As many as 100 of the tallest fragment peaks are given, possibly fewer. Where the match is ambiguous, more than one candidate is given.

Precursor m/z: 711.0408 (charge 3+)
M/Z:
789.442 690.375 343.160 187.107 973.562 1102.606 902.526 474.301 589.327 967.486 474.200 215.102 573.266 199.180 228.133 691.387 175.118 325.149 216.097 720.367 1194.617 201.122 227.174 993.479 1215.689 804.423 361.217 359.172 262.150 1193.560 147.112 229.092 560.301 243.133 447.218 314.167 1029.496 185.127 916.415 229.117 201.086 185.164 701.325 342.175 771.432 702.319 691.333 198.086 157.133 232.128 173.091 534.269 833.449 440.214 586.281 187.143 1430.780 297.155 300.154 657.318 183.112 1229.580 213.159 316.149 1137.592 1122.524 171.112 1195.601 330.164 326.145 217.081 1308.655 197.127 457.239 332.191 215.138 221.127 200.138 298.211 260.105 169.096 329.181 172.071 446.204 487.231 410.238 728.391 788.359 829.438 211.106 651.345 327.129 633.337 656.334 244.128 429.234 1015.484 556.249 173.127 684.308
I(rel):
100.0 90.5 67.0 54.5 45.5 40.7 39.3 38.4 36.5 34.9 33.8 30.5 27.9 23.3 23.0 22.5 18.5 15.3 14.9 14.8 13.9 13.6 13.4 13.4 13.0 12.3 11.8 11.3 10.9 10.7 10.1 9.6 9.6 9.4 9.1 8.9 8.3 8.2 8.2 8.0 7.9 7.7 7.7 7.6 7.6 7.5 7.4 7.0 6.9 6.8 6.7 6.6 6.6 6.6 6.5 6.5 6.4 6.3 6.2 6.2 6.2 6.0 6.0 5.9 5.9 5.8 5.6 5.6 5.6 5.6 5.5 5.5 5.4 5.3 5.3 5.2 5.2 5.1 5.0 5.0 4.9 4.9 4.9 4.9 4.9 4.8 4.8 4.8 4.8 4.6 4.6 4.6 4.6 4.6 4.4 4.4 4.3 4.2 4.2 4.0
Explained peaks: y1 +R at 175.118 | y2 +S at 262.150 | y3 +V at 361.217 | y4 +L at 474.301 | y5 +D at 589.327 | y6 +T at 690.375 | y7 +V at 789.442 | y8 +I at 902.526 | y9 +A at 973.562 | y10 +E at 1102.606 | y11 +I at 1215.689 | y13 +SQ at 1430.780 | b2 +DV at 215.102 | b3 +Q at 343.160 | b4 +M at 474.200 | b5 +V at 573.266 | b6 +Q at 701.325 | b7 +S at 788.359 | b8 +Q at 916.415 | b9 +I at 1029.496 | b11 +EA at 1229.580 | y7-18 at 771.432 | b3-18 at 325.149 | a2 at 187.107 | a4 at 446.204 | int AI-28 at 157.133 | int EA-28 at 173.091 | int VT-28 at 173.127 | int VT-18 at 183.112 | int AI at 185.127 | int IV-28 at 185.164 | int QS-18 at 198.086 | int VQ-28 at 200.138 | int EA at 201.086 | int VT at 201.122 | int IV at 213.159 | int IE-28 at 215.138 | int QS at 216.097 | int TD at 217.081 | int VQ at 228.133 | int DL at 229.117 | int IE at 243.133 | int QM at 260.105 | int IEA at 314.167 | int VTD at 316.149 | int SQI at 329.181 | int TDL at 330.164 | int VQM at 359.172 | int IVTD at 429.234 | int QSQI at 457.239 | int QMVQ at 487.231
Likeliest peptide: DVQMVQSQIEAIVTDLVSR
How sure: almost certain
Modified residues: none; Elemental formula: C90H155N25O32S; Precursor error: +0.7 ppm; From protein: Vigilin (HDLBP, A0A671VJ82); Observed mass: 2130.101 Da

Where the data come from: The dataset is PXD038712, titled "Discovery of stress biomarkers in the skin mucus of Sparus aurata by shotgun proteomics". The specimen is from Sparus aurata. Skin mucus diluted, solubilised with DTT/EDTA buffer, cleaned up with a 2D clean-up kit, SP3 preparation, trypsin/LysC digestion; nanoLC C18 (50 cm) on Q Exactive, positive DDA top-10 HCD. Conditions of this sample: material: skin mucus; treatment: hypoxia. Digested with trypsin. The experiment used Q Exactive as its mass spectrometer.